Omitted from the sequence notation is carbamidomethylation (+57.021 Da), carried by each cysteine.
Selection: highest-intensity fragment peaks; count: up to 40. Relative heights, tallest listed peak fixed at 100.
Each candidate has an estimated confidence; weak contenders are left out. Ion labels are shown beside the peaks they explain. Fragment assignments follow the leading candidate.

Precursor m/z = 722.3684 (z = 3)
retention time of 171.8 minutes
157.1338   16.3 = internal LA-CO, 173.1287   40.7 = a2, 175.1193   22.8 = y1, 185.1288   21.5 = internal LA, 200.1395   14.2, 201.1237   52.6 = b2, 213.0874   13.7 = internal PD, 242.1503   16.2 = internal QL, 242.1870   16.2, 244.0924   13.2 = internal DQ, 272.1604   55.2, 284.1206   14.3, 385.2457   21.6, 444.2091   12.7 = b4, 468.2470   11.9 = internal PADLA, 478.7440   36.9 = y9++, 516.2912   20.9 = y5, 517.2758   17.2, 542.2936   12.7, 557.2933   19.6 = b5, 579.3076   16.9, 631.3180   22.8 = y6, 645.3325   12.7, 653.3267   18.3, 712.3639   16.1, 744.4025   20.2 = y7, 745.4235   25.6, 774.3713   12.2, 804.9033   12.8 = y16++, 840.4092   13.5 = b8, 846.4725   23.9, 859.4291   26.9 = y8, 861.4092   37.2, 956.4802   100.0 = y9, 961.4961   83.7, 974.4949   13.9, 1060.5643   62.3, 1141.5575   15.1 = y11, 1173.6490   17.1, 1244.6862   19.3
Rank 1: SLDQLPADLAGQPDLDAAAQR - 99%
Molecular formula: C91H149N27O34 | Precursor mass error: +3.4 ppm | Observed mass: 2164.083 Da
Likely co-fragmented peptide: SIALVDTGEALSLR [z=2] - b3 272.1604, b4 385.2457, y7 745.4235, y8 846.4725, y9 961.4961, y10 1060.5643, y11 1173.6490, y12 1244.6862

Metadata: Sample conditions: organism: Synechococcus; treatment: cyanophage infection. enzyme=trypsin. Spectra were acquired by HCD fragmentation; the instrument was Q Exactive.